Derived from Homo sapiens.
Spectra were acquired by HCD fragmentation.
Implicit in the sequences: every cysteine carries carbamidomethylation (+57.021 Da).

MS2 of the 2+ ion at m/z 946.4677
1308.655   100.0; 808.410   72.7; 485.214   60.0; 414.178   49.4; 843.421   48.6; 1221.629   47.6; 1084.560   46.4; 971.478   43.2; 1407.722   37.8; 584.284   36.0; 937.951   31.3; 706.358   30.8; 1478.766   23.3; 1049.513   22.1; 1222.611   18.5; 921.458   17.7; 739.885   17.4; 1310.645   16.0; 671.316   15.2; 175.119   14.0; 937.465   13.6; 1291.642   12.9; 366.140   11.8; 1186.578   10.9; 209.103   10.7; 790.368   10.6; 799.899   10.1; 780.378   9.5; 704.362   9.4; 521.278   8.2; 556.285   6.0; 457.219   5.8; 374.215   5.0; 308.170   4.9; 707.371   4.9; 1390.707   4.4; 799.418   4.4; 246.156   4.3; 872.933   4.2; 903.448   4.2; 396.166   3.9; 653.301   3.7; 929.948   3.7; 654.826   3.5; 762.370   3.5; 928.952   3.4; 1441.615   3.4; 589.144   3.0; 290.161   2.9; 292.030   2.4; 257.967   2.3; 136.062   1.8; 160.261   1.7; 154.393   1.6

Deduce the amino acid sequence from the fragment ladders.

A precursor at m/z 946.4677 with charge 2+ means a neutral mass of 1890.921 Da.

The y series goes from the C-terminus, and its starting value is water plus a proton (19.018):
y1 175.119: +156.101 = R
y2 246.156: +71.037 = A
y3 374.215: +128.059 = Q
y4 521.278: +147.063 = F
y6 706.358: +185.080 = a mass that would fit A + N, or G + Q
y7 843.421: +137.063 = H
y8 971.478: +128.057 = Q
y9 1084.560: +113.082 = L/I
y10 1221.629: +137.069 = H
y11 1308.655: +87.026 = S
y12 1407.722: +99.067 = V
y13 1478.766: +71.044 = A
How far from the last y ion to MH+? 413.16 = a gap (residues unknown)

b ladder as read from the N-terminus, with a proton (1.007) as the base:
b(n) 414.178: +413.171 = a gap (residues unknown)
b(n) 485.214: +71.036 = A
b(n) 584.284: +99.070 = V
b(n) 671.316: +87.032 = S
b(n) 921.458: +250.142 = a mass that would fit H + L/I
b(n) 1049.513: +128.055 = Q
b(n) 1186.578: +137.065 = H

From these steps alone: [413.171 Da]AVSHLQH[185.080 Da]FQAR. Mass does not tell L from I, so L stands for either.

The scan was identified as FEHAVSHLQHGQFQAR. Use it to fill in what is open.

413.171 Da is FEH, whose residues add up to 413.170.
185.080 Da is GQ, whose residues add up to 185.080.
Whole peptide: calculated 1890.924 Da, measured 1890.921.

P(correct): 99%
What each peak is: 1308.66 y_11, 808.41 y_14++, 485.21 b_4, 414.18 b_3, 843.42 y_7, 1221.63 y_10, 1084.56 y_9, 971.48 y_8, 1407.72 y_12, 584.28 b_5, 937.95 prec-NH3++, 706.36 y_6, 1478.77 y_13, 1049.51 b_9, 921.46 b_8, 739.89 y_13++, 671.32 b_6, 175.12 y_1, 937.47 prec-H2O++, 1291.64 y_11-NH3, 1186.58 b_10, 209.10 int(HA), 790.37 b_7-H2O, 799.90 y_14-NH3++, 704.36 y_12++, 521.28 y_4, 556.29 a_5, 457.22 a_4, 374.22 y_3, 308.17 int(HAV), 1390.71 y_12-NH3, 799.42 y_14-H2O++, 246.16 y_2, 872.93 y_15++, 903.45 b_8-H2O, 396.17 b_3-H2O, 653.30 b_6-H2O, 654.83 y_11++